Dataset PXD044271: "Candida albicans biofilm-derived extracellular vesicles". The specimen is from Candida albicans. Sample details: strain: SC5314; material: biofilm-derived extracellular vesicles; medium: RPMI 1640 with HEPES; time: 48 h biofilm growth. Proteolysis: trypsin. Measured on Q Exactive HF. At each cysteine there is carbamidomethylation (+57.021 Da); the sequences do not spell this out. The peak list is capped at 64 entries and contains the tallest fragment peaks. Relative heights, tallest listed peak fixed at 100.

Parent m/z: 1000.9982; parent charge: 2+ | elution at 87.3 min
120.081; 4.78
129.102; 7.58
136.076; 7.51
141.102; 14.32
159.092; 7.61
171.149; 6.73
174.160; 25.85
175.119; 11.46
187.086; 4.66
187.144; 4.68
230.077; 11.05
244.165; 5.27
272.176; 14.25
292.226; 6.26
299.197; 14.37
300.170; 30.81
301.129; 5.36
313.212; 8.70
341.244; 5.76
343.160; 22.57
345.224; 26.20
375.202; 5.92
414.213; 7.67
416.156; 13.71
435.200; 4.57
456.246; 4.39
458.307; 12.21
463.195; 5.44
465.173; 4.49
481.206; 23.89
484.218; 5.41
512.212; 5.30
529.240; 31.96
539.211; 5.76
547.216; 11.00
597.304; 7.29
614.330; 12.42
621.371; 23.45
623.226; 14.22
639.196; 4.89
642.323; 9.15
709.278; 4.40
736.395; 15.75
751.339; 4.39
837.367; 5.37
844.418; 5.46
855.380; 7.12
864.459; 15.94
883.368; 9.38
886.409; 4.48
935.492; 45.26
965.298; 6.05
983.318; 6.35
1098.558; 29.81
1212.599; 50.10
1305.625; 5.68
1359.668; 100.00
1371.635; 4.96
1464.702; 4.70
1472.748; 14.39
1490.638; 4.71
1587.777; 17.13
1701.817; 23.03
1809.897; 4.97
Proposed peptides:
1. LWNDIFNYAQDYIGLR (99%)
Theoretical neutral mass: 1999.9792 Da; Cleavages seen: 13 of 15; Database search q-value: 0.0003; Protein match: Malate synthase (MLS1, Q5APD2); Neutral mass: 1999.982 Da
Identified fragments:
y11 1359.668
y10 1212.599
y8 935.492
b4 529.240
b2 300.170
y9 1098.558
y3 345.224
y5 621.371
y14 1701.817
NDI internal 343.160
y13 1587.777
y7 864.459
y6 736.395
y12 1472.748
a2 272.176
WND internal 416.156
a5 614.330
y4 458.307
y1 175.119
ND internal 230.077
b5 642.323
b3 414.213
imm. W 159.092
imm. Y 136.076
IFN internal 375.202
WN internal 301.129
b4-NH3 512.212
imm. F 120.081
b7-NH3 886.409